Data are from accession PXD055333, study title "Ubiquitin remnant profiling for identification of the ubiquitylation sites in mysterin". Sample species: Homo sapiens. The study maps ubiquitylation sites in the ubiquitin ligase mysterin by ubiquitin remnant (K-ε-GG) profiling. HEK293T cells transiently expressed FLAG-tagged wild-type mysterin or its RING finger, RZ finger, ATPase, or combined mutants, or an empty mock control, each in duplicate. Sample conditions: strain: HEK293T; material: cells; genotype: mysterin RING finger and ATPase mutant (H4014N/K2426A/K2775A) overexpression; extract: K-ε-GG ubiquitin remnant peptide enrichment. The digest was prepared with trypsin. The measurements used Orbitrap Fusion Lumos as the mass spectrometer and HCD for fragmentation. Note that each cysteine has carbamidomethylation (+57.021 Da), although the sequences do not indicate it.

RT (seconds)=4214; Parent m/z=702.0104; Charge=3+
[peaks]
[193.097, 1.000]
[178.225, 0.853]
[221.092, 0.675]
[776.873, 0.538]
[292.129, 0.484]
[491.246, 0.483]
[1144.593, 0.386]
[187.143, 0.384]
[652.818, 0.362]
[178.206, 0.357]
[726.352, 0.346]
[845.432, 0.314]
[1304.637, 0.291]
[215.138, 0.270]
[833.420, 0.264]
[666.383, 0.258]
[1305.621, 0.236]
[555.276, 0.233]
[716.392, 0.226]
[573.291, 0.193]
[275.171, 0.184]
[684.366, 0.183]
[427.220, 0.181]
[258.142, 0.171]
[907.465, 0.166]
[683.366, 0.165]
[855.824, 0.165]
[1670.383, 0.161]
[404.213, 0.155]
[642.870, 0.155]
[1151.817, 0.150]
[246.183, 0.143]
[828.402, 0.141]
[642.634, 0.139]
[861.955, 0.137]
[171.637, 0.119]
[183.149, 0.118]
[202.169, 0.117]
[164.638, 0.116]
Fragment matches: y2+ +VK 246.183, y7+ 716.392, y8+ +E 845.432, y10+ +GK(+114.04) 1144.593, y11+ +C 1304.637, y11++ 652.818, y12++ +F 726.352, y13++ +T 776.873, y14++ +I 833.420, b2+ +GY 221.092, b3+ +A 292.129, y8-NH3+ 828.402, a2+ 193.097, internal-IT-CO 187.143, internal-IT 215.138
Top candidate: GYAFITFCGK(+114.04)EAAQEAVK - firm, 99%
Modified residues: a diglycine remnant of ubiquitin on K10 | Chemical formula: C94H142N24O29S | Intensity explained: 53% | Bonds covered: 10 of 17 | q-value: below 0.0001 | Protein: Heterogeneous nuclear ribonucleoprotein R (HNRNPR, O43390) | Organism: Homo sapiens | Precursor neutral mass: 2103.009 Da | Order not fixed by the main ion series: G1-Y2, G9-K10, A12-A16, V17-K18